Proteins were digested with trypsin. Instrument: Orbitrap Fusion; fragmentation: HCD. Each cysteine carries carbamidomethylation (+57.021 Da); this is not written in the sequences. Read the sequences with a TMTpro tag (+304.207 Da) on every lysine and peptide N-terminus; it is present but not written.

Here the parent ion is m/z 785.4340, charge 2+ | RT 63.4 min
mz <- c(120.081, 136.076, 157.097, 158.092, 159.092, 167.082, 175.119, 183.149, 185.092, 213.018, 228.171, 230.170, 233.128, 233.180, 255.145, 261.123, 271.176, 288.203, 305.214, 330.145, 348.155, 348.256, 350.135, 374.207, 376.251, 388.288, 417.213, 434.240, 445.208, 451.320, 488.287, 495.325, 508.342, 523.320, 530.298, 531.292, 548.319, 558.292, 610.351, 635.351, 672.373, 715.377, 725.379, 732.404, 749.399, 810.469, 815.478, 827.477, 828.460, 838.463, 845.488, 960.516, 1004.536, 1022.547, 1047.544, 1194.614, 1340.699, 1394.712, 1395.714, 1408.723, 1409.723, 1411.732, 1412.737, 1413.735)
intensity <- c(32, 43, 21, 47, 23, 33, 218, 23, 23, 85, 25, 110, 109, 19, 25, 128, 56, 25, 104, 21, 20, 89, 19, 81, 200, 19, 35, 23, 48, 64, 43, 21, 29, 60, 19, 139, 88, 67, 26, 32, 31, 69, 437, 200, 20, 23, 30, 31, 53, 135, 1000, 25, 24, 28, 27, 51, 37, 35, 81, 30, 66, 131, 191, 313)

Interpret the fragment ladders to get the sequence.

A neutral mass of 1568.853 Da follows from the precursor at m/z 785.4340 with charge 2+.

Series: y; read from: C-terminus; start: water plus a proton (19.018):
y1 175.119: +156.101 = R
y2 288.203: +113.084 = L/I
y4 548.319: +260.116 = maybe L/I + M(+15.99), or P + Y; order not shown
y5 635.351: +87.032 = S
y6 732.404: +97.053 = P
y7 845.488: +113.084 = L/I
y8 960.516: +115.028 = D
y9 1047.544: +87.028 = S
y10 1194.614: +147.070 = F
From: last y ion; to: whole peptide (MH+); difference: 375.25 = A with the terminal +304.21

b ladder as read from the N-terminus, with a proton (1.007) as the base:
b1 376.251: +375.244 = A with the terminal +304.21
b2 523.320: +147.069 = F
b3 610.351: +87.031 = S
b4 725.379: +115.028 = D
b5 838.463: +113.084 = L/I
b7 1022.547: +184.084 = maybe P + S; order not shown

So far the sequence reads AFSDLPS{260.116}LR, with masses in place of the unread parts. Any L could be I.

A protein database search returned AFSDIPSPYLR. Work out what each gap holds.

The gap of 260.116 is PY, calculated 260.116.
Total: 1568.852 Da calculated, 1568.853 Da from the precursor.

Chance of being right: 99%
Fragment matches:
| m/z | ion |
|---|---|
| 175.119 | y1 |
| 288.203 | y2 |
| 548.319 | y4 |
| 635.351 | y5 |
| 732.404 | y6 |
| 845.488 | y7 |
| 960.516 | y8 |
| 1047.544 | y9 |
| 1194.614 | y10 |
| 376.251 | b1 |
| 523.320 | b2 |
| 610.351 | b3 |
| 725.379 | b4 |
| 838.463 | b5 |
| 1022.547 | b7 |
| 158.092 | y1-NH3 |
| 271.176 | y2-NH3 |
| 434.240 | y3-NH3 |
| 531.292 | y4-NH3 |
| 715.377 | y6-NH3 |
| 827.477 | y7-H2O |
| 828.460 | y7-NH3 |
| 1004.536 | b7-H2O |
| 348.256 | a1 |
| 495.325 | a2 |
| 810.469 | a5 |
| 157.097 | internal PS-CO |
| 167.082 | internal PS-H2O |
| 185.092 | internal PS |
| 233.128 | internal PY-CO |
| 261.123 | internal PY |
| 330.145 | internal SPY-H2O |
| 348.155 | internal SPY |
| 350.135 | internal FSD |
| 374.207 | internal PYL |
| 445.208 | internal PSPY |
| 558.292 | internal PSPYL |
| 120.081 | Imm-F |
| 136.076 | Imm-Y |
| 305.214 | tag ion |